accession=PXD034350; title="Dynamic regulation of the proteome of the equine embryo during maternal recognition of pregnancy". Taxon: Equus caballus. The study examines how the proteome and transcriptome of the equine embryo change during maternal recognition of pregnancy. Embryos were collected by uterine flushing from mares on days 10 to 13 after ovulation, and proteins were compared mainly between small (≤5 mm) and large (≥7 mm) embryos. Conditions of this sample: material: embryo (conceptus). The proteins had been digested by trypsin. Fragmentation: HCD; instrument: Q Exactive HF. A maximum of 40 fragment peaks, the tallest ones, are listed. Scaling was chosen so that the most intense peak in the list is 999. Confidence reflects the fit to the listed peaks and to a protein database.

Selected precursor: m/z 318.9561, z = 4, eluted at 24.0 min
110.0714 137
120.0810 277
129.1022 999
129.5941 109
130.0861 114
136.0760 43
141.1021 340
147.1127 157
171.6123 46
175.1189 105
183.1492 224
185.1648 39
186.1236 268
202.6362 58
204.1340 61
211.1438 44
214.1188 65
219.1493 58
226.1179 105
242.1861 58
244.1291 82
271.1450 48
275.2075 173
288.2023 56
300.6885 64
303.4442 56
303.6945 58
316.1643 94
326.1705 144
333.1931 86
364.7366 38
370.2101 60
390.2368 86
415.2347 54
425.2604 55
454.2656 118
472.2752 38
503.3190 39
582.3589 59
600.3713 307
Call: (cam)-KFVIKPIDKK 0.80; or K(cam)FVIKPIDKK 0.10
Same sequence; the site is what is uncertain.
Assignments (first sequence):
m/z 129.1022: y1-H2O
m/z 600.3713: y5
m/z 120.0810: F immonium
m/z 186.1236: b1
m/z 275.2075: y2
m/z 147.1127: y1
m/z 326.1705: internal PID
m/z 454.2656: internal KPID
m/z 130.0861: y1-NH3
m/z 129.5941: y2-NH3++
m/z 316.1643: b2-NH3
m/z 333.1931: b2
m/z 390.2368: y3
m/z 300.6885: y5++
m/z 582.3589: y5-H2O
m/z 415.2347: b3-NH3
m/z 211.1438: y7++++
m/z 503.3190: y4
m/z 364.7366: y6++